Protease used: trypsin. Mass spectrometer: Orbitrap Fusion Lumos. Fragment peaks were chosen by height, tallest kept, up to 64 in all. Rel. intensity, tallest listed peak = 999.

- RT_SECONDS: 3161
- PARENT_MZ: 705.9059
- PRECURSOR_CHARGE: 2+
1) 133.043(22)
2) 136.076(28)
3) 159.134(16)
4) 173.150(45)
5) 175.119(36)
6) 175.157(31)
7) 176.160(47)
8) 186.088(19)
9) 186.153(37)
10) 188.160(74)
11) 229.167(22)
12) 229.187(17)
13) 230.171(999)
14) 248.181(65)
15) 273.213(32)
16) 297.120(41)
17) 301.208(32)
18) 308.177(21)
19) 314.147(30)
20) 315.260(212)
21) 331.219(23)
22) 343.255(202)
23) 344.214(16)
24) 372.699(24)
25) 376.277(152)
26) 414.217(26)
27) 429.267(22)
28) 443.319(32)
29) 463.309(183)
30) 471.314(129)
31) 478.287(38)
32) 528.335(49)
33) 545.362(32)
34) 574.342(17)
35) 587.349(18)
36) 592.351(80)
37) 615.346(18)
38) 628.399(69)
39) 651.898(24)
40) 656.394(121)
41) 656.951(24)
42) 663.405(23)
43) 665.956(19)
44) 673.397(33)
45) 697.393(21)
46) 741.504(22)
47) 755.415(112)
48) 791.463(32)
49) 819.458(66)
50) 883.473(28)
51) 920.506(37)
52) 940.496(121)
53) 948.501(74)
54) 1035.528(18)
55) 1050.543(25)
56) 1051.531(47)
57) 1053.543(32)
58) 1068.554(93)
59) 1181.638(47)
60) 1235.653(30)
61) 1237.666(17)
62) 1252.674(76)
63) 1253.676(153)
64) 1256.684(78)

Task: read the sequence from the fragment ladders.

Precursor: m/z 705.9059; charge: 2+; neutral mass: 1409.797 Da.

y series, reading in from the C-terminus, initial value water plus a proton (19.018):
y1 376.277: +357.259 = K(+229.16)
y2 463.309: +87.032 = S
y3 592.351: +129.042 = E
y4 755.415: +163.064 = Y
y5 883.473: +128.058 = Q
y6 940.496: +57.023 = G
y7 1068.554: +128.058 = Q
MH+ minus the last y ion: 342.25 = L/I with the terminal +229.16

b ladder from the N-terminus, baseline proton = 1.007:
b1 343.255: +342.248 = L/I with the terminal +229.16
b2 471.314: +128.059 = Q
b3 528.335: +57.021 = G
b4 656.394: +128.059 = Q
b5 819.458: +163.064 = Y
b6 948.501: +129.043 = E
b7 1035.528: +87.027 = S
Delta mass, final b ion to full peptide (MH+ minus water): 357.27 = K(+229.16)

The peptide in the match is [+229.1629]-IQGQYESK[+229.1629], at 1409.792 Da by calculation. Caveat: nothing in these steps tells L from I.

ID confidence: 0.99
Peak annotations:
136.076,Imm-Y
186.088,int. QG
230.171,whole tag
314.147,int. QGQ
315.260,a1
343.255,b1
376.277,y1
443.319,a2
463.309,y2
471.314,b2
528.335,b3
574.342,y3-H2O
592.351,y3
628.399,a4
656.394,b4
697.393,prec-NH3(2+)
755.415,y4
791.463,a5
819.458,b5
883.473,y5
920.506,a6
940.496,y6
948.501,b6
1035.528,b7
1050.543,y7-H2O
1051.531,y7-NH3
1068.554,y7